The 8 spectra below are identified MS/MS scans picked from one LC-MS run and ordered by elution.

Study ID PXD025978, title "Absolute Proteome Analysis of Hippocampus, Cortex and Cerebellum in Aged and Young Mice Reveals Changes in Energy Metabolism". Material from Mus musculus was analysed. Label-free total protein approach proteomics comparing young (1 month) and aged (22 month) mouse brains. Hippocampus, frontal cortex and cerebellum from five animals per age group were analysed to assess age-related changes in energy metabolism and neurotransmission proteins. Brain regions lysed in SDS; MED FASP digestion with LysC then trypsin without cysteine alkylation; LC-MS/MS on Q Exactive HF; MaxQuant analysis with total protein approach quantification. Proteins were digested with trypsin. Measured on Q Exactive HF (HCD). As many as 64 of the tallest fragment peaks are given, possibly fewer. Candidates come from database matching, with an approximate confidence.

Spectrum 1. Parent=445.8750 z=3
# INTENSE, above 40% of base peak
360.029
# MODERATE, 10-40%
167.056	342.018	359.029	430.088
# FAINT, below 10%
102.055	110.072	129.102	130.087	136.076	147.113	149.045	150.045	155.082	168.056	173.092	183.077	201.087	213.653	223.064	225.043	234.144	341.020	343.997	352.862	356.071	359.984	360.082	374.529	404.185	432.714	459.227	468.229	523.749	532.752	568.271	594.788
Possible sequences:
1. EAAEAYRASCHK (probable, 90%)
PTMs: none | Theoretical neutral mass: 1334.6037 Da | Share of listed intensity explained: 23% | Cleavages seen: 5 of 11 | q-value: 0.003
Annotation: a1 102.055, imm(H) 110.072, y1-H2O 129.102, y1-NH3 130.087, imm(Y) 136.076, y1 147.113, a2 173.092, b2-H2O 183.077, b2 201.087, y7(2+) 432.714, y8-H2O(2+) 459.227, y8(2+) 468.229, y9-H2O(2+) 523.749, y9(2+) 532.752, y10(2+) 568.271, y11-H2O(2+) 594.788

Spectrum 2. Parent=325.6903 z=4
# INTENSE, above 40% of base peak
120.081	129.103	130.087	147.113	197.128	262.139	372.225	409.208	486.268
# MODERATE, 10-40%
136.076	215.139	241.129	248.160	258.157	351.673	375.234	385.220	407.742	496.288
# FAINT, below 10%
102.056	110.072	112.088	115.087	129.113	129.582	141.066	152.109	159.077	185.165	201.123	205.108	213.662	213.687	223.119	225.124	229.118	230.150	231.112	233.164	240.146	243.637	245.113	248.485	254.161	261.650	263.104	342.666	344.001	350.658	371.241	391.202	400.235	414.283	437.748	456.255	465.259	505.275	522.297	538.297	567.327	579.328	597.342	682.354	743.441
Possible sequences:
1. TRLDAPRLETK (secure, 99%)
PTMs: none | Theoretical neutral mass: 1298.7306 Da | Share of listed intensity explained: 49% | Cleavages seen: 7 of 10 | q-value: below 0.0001
Annotation: imm(E) 102.056, imm(R-NH3) 112.088, y1-H2O 129.103, imm(R) 129.113, b2(2+) 129.582, y1-NH3 130.087, y1 147.113, y2-H2O 230.150, b2-H2O 240.146, b2-NH3 241.129, b4(2+) 243.637, y2 248.160, y6(3+) 248.485, b2 258.157, b3 371.241, y6(2+) 372.225, b10(3+) 385.220, y10(3+) 400.235, y7(2+) 407.742, y8-H2O(2+) 456.255, y8(2+) 465.259, b4 486.268, int PRLE 496.288, y6 743.441

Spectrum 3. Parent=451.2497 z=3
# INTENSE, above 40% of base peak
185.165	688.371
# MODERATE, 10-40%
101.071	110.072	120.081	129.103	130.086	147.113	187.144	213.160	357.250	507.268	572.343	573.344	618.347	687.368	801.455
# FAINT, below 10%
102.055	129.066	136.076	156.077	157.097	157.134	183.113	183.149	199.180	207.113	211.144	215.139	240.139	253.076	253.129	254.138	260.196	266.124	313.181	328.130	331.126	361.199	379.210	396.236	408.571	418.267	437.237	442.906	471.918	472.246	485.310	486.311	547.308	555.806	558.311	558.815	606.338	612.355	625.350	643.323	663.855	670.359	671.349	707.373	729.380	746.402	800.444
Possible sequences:
1. HQLQVQAESALK (secure, 99%)
PTMs: none | Theoretical neutral mass: 1350.7256 Da | Share of listed intensity explained: 25% | Cleavages seen: 9 of 11 | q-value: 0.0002
Annotation: imm(Q) 101.071, imm(E) 102.055, imm(H) 110.072, y1-H2O 129.103, y1-NH3 130.086, y1 147.113, b4(2+) 254.138, y2 260.196, b2 266.124, b3-H2O 361.199, b3 379.210, y4 418.267, b4 507.268, y5 547.308, b5 606.338, y6 618.347, y7-NH3 729.380, y7 746.402
Likely also present: VLDSGAPIK (2+), giving b2 213.160, y3 357.250, y5 485.310, y6 572.343, y7 687.368

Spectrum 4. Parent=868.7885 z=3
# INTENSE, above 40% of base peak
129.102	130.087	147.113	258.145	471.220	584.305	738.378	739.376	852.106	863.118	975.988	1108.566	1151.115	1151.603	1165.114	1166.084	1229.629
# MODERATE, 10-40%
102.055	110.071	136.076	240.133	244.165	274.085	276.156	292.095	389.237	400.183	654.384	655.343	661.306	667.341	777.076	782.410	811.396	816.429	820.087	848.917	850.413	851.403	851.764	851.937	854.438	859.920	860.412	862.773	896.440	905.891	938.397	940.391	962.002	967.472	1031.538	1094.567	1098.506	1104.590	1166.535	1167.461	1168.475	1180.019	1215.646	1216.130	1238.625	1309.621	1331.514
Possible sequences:
1. SATHFTGRYHYLGGRFVPPALEK (probable, 90%)
PTMs: none | Theoretical neutral mass: 2603.3397 Da | Share of listed intensity explained: 43% | Cleavages seen: 6 of 22 | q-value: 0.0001
Annotation: imm(E) 102.055, imm(H) 110.071, y1-H2O 129.102, y1-NH3 130.087, imm(Y) 136.076, y1 147.113, y2-H2O 258.145, y2 276.156, y3 389.237, y6 654.384, b11(2+) 661.306, precursor-H2O(3+) 862.773, precursor-NH3(3+) 863.118, b17-NH3(2+) 967.472, b17(2+) 975.988, y19(2+) 1104.590, b20(2+) 1108.566, b21(2+) 1165.114, b22(2+) 1229.629

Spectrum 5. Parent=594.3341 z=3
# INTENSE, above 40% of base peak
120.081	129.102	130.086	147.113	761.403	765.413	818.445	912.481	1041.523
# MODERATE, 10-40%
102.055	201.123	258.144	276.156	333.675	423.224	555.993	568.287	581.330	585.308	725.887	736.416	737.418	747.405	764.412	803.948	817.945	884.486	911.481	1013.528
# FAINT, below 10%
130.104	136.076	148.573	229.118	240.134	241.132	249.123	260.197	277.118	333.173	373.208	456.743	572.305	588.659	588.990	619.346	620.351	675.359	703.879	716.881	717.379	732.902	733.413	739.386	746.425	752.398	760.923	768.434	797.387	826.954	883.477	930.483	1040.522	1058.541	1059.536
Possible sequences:
1. DLAGRLPAGPRGMGTALK (probable, 90%)
PTMs: none | Theoretical neutral mass: 1779.9778 Da | Share of listed intensity explained: 40% | Cleavages seen: 7 of 17 | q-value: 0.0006
Annotation: y1-H2O 129.102, y1-NH3 130.086, y1-H2O iso1 130.104, y1 147.113, a2 201.123, b2 229.118, y2 260.197, y17(3+) 555.993, b12(2+) 581.330, precursor-NH3(3+) 588.659, precursor-NH3(3+) iso1 588.990, b14(2+) 675.359, b15-H2O(2+) 716.881, b15-H2O(2+) iso1 717.379, b15(2+) 725.887, b16-H2O(2+) 752.398, b16(2+) 761.403, y16-NH3(2+) 768.434, b17(2+) 817.945, b17(2+) iso1 818.445
Likely also present: TRYFPVFEK (2+), giving y2 276.156, y3 423.224, b4 568.287, y5 619.346, b6 764.412, b7 911.481, b8 1040.522

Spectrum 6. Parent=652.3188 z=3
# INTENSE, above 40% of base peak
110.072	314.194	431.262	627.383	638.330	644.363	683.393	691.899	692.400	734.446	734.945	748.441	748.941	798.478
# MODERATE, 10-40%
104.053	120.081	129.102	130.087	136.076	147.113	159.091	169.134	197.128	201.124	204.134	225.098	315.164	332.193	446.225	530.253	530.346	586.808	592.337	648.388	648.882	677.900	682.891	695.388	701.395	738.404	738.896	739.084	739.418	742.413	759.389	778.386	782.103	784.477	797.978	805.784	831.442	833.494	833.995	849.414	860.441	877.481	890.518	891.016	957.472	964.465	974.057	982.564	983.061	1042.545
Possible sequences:
1. TSGTRFGAWMTDPLASEK (probable, 90%)
PTMs: none | Theoretical neutral mass: 1953.9255 Da | Share of listed intensity explained: 15% | Cleavages seen: 6 of 17 | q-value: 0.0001
Annotation: imm(M) 104.053, imm(F) 120.081, y1-H2O 129.102, y1-NH3 130.087, y1 147.113, imm(W) 159.091, y6 644.363, y7 759.389, b8 778.386, y8 860.441, b9 964.465
Likely also present: INRVTNRNITLSLVANPSHLEAVDPVVQGK (5+), giving y2 204.134, y3 332.193, y4 431.262, y6 627.383, y7 742.413

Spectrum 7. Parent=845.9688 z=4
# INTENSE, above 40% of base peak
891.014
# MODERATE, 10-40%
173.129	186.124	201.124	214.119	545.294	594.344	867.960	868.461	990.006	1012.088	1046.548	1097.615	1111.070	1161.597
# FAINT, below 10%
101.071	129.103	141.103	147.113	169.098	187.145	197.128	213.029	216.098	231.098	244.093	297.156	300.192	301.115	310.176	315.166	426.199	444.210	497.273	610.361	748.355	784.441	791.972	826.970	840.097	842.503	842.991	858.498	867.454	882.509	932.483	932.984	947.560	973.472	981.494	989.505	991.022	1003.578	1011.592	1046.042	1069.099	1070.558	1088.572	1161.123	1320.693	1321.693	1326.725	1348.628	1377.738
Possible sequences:
1. TVVNTITGSTNVGDQLPTGQLSVVPWRRTGVK (probable, 90%)
PTMs: none | Theoretical neutral mass: 3379.8212 Da | Share of listed intensity explained: 56% | Cleavages seen: 11 of 31 | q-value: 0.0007
Annotation: imm(Q) 101.071, y1-H2O 129.103, y1 147.113, a2 173.129, int VN-CO 186.124, int VP 197.128, b2 201.124, int VN 214.119, int NT 216.098, int DQ 244.093, int VNT-H2O 297.156, b3 300.192, int GDQ 301.115, int VNT 315.166, b5-H2O 497.273, y16(3+) 594.344, b6-H2O 610.361, y14(2+) 791.972, y16-NH3(2+) 882.509, y16(2+) 891.014, y17(2+) 947.560, y18(2+) 1011.592, y18(2+) iso1 1012.088, y19(2+) 1069.099, b11-H2O 1070.558, b11 1088.572, y20(2+) 1097.615, y25(2+) 1326.725

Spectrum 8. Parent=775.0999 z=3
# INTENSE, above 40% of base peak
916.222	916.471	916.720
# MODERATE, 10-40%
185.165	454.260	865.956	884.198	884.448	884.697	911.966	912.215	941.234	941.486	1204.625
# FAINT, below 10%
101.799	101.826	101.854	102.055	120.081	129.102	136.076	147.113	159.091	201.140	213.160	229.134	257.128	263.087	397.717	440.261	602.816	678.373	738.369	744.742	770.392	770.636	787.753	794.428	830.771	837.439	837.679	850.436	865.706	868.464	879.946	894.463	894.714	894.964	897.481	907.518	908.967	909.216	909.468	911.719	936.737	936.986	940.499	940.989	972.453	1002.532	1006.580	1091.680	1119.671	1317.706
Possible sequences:
1. AVRAAGPGNLVLPGSLTASLECVK (probable, 90%)
PTMs: none | Theoretical neutral mass: 2322.2730 Da | Share of listed intensity explained: 11% | Cleavages seen: 6 of 23 | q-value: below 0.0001
Annotation: imm(E) 102.055, y1-H2O 129.102, y1 147.113, b9(2+) 397.717, b10(2+) 454.260, y12(2+) 602.816, b9 794.428, y8 850.436, b10 907.518, b11 1006.580, b12 1119.671, y12 1204.625, y13 1317.706